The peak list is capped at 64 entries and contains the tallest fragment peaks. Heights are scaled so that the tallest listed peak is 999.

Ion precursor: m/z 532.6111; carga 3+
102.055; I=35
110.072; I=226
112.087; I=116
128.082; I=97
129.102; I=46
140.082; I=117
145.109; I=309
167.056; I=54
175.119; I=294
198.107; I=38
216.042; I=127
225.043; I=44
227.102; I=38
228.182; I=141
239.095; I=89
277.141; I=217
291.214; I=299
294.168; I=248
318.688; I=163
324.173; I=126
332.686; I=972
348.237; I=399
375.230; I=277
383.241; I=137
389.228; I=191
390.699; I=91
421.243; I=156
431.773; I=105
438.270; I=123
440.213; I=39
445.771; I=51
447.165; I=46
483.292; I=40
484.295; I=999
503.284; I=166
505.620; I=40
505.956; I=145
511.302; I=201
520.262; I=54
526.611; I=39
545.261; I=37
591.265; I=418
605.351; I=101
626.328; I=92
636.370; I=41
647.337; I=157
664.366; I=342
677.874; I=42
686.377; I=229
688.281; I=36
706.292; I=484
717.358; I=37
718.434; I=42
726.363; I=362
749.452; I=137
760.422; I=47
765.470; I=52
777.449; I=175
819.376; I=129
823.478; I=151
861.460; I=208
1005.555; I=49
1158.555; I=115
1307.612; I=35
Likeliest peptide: (itraq4)-HRPELIDY(ph)GK(itraq4)
Est. probability: 99%
Modifications: an iTRAQ 4-plex tag on the N-terminus, phosphorylation on Y8 and an iTRAQ 4-plex tag on K10 | Molecular formula: C63[13C]6H111N18[15N]2O21P | Cleavages seen: 7 of 9
Peak assignments: imm. E (102.055) | imm. H (110.072) | imm. R-NH3 (112.087) | tag ion (145.109) | imm. Y(ph) (216.042) | int. PE (227.102) | y1 (291.214) | b4-NH3(2+) (324.173) | b4(2+) (332.686) | y2 (348.237) | b5(2+) (389.228) | b2-NH3 (421.243) | b2 (438.270) | b6(2+) (445.771) | b7(2+) (503.284) | precursor-H2O(3+) (526.611) | y3 (591.265) | a4 (636.370) | b4-NH3 (647.337) | b4 (664.366) | y4-H2O (688.281) | y4 (706.292) | a5 (749.452) | b5-NH3 (760.422) | b5 (777.449) | y5 (819.376) | b7 (1005.555) | y8 (1158.555)

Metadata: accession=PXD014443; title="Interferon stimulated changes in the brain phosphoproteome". The biological source of the sample is Mus musculus. The protein sample was treated with trypsin for digestion. The peptides were measured on Q Exactive.